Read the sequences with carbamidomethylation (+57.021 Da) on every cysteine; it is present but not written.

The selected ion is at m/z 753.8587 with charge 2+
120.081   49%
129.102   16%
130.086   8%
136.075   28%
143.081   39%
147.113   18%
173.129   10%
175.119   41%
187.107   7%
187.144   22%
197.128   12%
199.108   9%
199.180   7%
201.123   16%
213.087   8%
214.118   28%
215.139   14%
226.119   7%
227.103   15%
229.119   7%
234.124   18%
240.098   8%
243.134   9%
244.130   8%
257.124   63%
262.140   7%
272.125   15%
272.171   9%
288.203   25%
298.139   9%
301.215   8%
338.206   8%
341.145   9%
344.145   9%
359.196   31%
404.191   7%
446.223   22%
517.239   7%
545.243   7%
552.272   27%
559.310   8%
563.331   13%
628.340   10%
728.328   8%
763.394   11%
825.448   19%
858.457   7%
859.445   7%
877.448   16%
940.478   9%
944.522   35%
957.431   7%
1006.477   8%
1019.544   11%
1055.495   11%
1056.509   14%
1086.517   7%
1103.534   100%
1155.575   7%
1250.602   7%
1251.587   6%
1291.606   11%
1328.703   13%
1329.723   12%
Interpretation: (+43.01)-VNFPENGFLSPDK
Conf.: very high
Alternatives: nothing close
Elemental formula: C68H99N17O22
Calculated mass: 1505.7151 Da
Precursor mass error: -8.1 ppm
From protein: DnaJ homolog subfamily A member 1 (DNAJA1, P31689)
Location: 326-338
Protein's organism: Homo sapiens
Peak labels:
m/z 120.081: imm. F
m/z 129.102: y1-H2O
m/z 130.086: y1-NH3
m/z 143.081: b1
m/z 147.113: y1
m/z 173.129: internal-LS-CO
m/z 199.108: internal-PE-CO
m/z 201.123: internal-LS
m/z 213.087: internal-PD
m/z 227.103: internal-PE
m/z 240.098: b2-NH3
m/z 244.130: y2-H2O
m/z 257.124: b2
m/z 262.140: y2
m/z 341.145: internal-PEN
m/z 359.196: y3
m/z 404.191: b3
m/z 446.223: y4
m/z 552.272: y10(2+)
m/z 559.310: y5
m/z 763.394: y7
m/z 877.448: y8
m/z 1006.477: y9
m/z 1086.517: y10-NH3
m/z 1103.534: y10
m/z 1250.602: y11

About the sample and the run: Source organism: Homo sapiens. The enzyme used for digestion was trypsin. Acquired with HCD fragmentation.